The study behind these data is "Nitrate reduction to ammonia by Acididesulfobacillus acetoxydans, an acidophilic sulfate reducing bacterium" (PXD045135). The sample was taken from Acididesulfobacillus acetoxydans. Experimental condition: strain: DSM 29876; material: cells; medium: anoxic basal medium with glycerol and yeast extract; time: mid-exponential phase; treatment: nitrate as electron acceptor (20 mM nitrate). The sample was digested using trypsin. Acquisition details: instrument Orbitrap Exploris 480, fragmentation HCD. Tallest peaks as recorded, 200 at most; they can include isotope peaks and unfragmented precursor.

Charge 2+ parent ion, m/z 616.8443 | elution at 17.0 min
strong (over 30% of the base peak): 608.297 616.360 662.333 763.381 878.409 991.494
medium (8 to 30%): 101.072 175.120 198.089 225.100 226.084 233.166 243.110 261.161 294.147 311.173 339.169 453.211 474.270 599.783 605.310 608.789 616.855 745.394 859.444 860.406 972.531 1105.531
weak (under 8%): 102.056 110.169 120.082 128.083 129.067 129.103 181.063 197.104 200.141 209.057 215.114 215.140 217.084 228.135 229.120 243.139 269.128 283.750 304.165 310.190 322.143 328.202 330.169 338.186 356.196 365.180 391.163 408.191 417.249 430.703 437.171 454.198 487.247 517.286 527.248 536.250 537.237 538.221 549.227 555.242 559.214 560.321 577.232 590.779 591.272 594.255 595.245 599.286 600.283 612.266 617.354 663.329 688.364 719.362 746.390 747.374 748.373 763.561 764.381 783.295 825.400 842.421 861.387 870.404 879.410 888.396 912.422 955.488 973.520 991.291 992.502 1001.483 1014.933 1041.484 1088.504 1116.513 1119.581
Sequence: LFINGQSQAVR [90%]
Mods: none | Chemical formula: C54H89N17O16 | Mass error: +5.5 ppm | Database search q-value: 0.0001 | Protein match: Antidote-toxin recognition MazE (DEACI_0167, A0A8S0WVF2) | Organism: Acididesulfobacillus acetoxydans | Observed mass: 1231.674 Da | Residues whose order the peaks leave open: S7-V10
Interpreted peaks:
175.120 y1
859.444 y8
233.166 a2
972.531 y9
101.072 imm. Q
745.394 y7
261.161 b2
120.082 imm. F
842.421 y8-NH3
560.321 y5
328.202 y3-NH3
1119.581 y10
688.364 y6
955.488 y9-NH3